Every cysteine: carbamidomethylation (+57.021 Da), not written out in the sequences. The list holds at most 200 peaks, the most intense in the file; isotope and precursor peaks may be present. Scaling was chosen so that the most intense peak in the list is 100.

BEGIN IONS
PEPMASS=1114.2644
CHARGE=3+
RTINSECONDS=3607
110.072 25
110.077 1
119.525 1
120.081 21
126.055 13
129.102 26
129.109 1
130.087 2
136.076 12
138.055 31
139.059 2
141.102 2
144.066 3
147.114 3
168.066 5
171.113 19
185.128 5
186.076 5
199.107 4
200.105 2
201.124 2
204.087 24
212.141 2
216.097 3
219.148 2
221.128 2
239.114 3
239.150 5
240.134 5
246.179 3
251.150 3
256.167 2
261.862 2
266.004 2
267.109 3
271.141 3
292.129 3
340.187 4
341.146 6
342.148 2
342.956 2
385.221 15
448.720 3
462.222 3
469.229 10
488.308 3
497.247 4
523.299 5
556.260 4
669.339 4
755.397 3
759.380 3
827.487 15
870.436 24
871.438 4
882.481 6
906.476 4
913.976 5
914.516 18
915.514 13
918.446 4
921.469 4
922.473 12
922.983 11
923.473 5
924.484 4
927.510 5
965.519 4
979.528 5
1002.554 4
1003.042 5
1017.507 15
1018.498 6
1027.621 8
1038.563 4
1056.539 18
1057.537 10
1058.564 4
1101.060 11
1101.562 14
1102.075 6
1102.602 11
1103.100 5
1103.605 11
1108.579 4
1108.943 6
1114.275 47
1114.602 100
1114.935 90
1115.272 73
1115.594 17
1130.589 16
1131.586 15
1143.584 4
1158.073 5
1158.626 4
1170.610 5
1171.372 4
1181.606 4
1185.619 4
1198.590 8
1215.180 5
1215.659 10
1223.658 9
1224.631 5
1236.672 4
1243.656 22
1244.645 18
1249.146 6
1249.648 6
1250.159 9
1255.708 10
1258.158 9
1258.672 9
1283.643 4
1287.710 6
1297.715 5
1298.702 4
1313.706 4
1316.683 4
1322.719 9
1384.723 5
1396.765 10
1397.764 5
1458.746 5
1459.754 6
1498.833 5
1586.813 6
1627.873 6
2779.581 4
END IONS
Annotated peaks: y1 +K at 147.114, y2 +V at 246.179, y4 +EL at 488.308, y7 +PLE at 827.487, y8 +S at 914.516, y9 +L at 1027.621, y11 +DL at 1255.708, b3 +RLD at 385.221, b6 +QEL at 755.397, b7 +D at 870.436, b8 +F at 1017.507, b9 +I at 1130.589, b10 +L at 1243.656, b12 +SQ at 1458.746, b13 +Q at 1586.813, b15²⁺ +KE at 922.473, b18²⁺ +LED at 1101.060, y1-H2O at 129.102, y1-NH3 at 130.087, b15-NH3²⁺ at 913.976, b21-NH3²⁺ at 1249.146, p-NH3³⁺ at 1108.579, internal-PLE at 340.187, internal-PLEE at 469.229, imm F at 120.081, b7 13C at 871.438, y8 13C at 915.514, b18²⁺ 13C at 1101.562, b9 13C at 1131.586, b21-NH3²⁺ 13C at 1249.648, b21-NH3²⁺ 13C2 at 1250.159, b12 13C at 1459.754
Top hit: RLDQELDFILSQQKELEDLLSPLEELVK
Reliability: 99%
Modifications: none
Elemental formula: C149H246N36O50
Mass error: -3.0 ppm
Bonds covered: 17 of 27
Species: Homo sapiens
Neutral mass: 3339.771 Da
Order not shown by the fragments: R1-D3, Q4-L6, S11-Q12, K14-E15, L16-E17, P22-E24, E25-L26

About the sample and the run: Sample organism: Homo sapiens. Digest: trypsin. Fragmentation mode: HCD.